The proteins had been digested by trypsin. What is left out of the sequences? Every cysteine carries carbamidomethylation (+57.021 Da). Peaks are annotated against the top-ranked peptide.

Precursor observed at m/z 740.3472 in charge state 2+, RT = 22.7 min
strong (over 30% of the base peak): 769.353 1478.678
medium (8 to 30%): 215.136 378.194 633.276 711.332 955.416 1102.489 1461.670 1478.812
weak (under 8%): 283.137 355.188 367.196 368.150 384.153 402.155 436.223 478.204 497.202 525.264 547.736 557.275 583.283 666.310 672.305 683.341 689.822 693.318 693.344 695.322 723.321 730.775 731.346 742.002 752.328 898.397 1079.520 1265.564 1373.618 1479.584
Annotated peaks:
- y5, 557.275
- y6 +D, 672.305
- y7 +P, 769.353
- y8 +E, 898.397
- y9 +G, 955.416
- y9^2, 478.204
- y10 +F, 1102.489
- y11 +Y, 1265.564
- y11^2, 633.276
- y12^2 +L, 689.822
- b2 +TL, 215.136
- b3 +Y, 378.194
- b4 +F, 525.264
- b6 +GE, 711.332
- y7-NH3, 752.328
- b6-H2O, 693.318
- precursor-H2O^2, 731.346
- internal-YFGE, 497.202
First choice: TLYFGEPDSTGHR
P(correct): 0.99
Lower-ranked matches: -
Theoretical neutral mass: 1478.6790 Da
Precursor error: +0.6 ppm
Matched intensity: 49%
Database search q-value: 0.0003
Protein: Ectonucleotide pyrophosphatase/phosphodiesterase family member 7 (ENPP7, Q6UWV6)
Location: 192-204
Species: Homo sapiens
Specificity: one end was not made by the enzyme